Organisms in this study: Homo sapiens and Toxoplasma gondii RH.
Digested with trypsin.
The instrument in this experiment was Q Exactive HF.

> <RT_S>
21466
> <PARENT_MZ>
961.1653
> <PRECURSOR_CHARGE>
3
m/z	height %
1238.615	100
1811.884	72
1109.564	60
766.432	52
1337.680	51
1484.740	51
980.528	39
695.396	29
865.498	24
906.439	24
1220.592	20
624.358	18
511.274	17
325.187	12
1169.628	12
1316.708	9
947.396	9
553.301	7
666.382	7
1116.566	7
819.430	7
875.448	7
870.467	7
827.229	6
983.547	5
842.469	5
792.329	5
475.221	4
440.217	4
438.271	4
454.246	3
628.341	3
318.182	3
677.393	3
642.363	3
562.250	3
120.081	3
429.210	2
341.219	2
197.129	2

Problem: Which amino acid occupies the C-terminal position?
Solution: Arginine, written R.

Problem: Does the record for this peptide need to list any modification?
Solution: Negative.

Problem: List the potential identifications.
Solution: IDPVQLGFLSPTEFVEEDVAALGAAHR [0.99]

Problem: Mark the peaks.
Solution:
m/z 120.081: Imm-F
m/z 197.129: PV internal
m/z 318.182: LGF internal
m/z 325.187: PVQ internal
m/z 341.219: VQL internal
m/z 438.271: PVQL internal
m/z 440.217: DPVQ internal
m/z 454.246: y4
m/z 475.221: PTEF internal
m/z 511.274: y5
m/z 553.301: b5
m/z 624.358: y6
m/z 642.363: PVQLGF internal
m/z 666.382: b6
m/z 695.396: y7
m/z 766.432: y8
m/z 865.498: y9
m/z 870.467: b8
m/z 906.439: y17++
m/z 980.528: y10
m/z 983.547: b9
m/z 1109.564: y11
m/z 1220.592: y12-H2O
m/z 1238.615: y12
m/z 1337.680: y13
m/z 1484.740: y14
m/z 1811.884: y17